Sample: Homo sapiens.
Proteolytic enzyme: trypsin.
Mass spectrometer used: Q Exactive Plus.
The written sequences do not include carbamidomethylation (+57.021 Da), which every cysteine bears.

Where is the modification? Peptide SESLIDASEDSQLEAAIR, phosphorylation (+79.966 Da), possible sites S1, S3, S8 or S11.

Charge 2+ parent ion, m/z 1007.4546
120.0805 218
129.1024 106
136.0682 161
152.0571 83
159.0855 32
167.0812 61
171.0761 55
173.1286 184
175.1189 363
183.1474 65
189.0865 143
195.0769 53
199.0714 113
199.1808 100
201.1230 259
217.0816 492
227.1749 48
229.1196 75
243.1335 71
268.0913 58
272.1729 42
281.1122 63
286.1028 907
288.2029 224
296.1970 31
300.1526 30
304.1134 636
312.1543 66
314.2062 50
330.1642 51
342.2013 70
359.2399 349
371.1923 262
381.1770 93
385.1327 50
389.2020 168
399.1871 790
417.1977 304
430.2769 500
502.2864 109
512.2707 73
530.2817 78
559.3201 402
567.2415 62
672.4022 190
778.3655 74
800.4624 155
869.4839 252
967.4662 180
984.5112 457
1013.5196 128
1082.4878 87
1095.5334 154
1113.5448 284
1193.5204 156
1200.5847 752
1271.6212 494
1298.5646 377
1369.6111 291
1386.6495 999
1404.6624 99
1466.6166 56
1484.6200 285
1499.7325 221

The answer is S11, corresponding to SESLIDASEDS[+79.9663]QLEAAIR. S11 accounts for y8 at 967.4662 and y9 at 1082.4878, which S8 cannot do. There is a fit between b3 at 304.1134, b4 at 417.1977 and y11 at 1298.5646 and S11, and none between b3 at 304.1134, b4 at 417.1977 and y11 at 1298.5646 and S3. b2 at 217.0816, b3 at 304.1134 and y11 at 1298.5646 can be explained by S11 but not by S1.

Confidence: 0.99
Identified fragments:
int. SL-28: 173.13
y1: 175.12
a2: 189.09
b2-18: 199.07
int. LI-28: 199.18
int. SL: 201.12
b2: 217.08
int. LI: 227.17
int. ID: 229.12
int. LE: 243.13
b3-18: 286.10
y2: 288.20
int. SLI-18: 296.20
int. IDA: 300.15
b3: 304.11
int. ESL-18: 312.15
int. SLI: 314.21
int. ESL: 330.16
int. LID: 342.20
y3: 359.24
int. QLE: 371.19
a4: 389.20
b4-18: 399.19
b4: 417.20
y4: 430.28
a5: 502.29
b5-18: 512.27
b5: 530.28
y5: 559.32
y6: 672.40
y7: 800.46
y8-98: 869.48
y8: 967.47
y9-98: 984.51
y9: 1082.49
y10-98: 1113.54
y10-18: 1193.52
y11-98: 1200.58
y12-98: 1271.62
y11: 1298.56
y12: 1369.61
y13-98: 1386.65
y13-18: 1466.62
y13: 1484.62
y14-98: 1499.73